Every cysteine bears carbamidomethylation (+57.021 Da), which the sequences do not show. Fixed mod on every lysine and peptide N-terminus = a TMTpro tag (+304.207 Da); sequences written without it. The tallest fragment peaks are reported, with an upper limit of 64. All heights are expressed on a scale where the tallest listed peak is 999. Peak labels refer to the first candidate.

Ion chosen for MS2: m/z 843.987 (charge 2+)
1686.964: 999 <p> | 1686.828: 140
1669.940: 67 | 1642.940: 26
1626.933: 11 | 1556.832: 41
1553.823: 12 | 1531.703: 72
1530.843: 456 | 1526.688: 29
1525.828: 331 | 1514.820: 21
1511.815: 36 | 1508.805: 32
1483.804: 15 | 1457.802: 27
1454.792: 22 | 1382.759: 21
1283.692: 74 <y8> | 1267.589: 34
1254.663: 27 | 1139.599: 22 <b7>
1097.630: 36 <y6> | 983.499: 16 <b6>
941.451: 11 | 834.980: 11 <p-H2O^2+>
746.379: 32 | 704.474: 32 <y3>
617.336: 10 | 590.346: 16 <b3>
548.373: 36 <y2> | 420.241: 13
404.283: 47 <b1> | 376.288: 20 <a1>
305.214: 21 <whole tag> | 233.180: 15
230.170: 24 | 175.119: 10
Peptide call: VGETYERPK
How sure: good
Calculated monoisotopic mass: 1685.9598 Da
Share of listed intensity explained: 46%
Bonds covered: 4 of 8
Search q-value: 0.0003
Protein: Fibronectin (FN1, A0A9F5IAW4)
Location: 109-117
Measured neutral mass: 1685.959 Da

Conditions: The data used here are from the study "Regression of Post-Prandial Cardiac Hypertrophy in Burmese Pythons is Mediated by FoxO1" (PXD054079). Source species: Python bivittatus. Digestion was done with trypsin. The data come from Q Exactive HF-X. Fragment peaks have been charge-reduced to 1+ wherever their charge could be determined.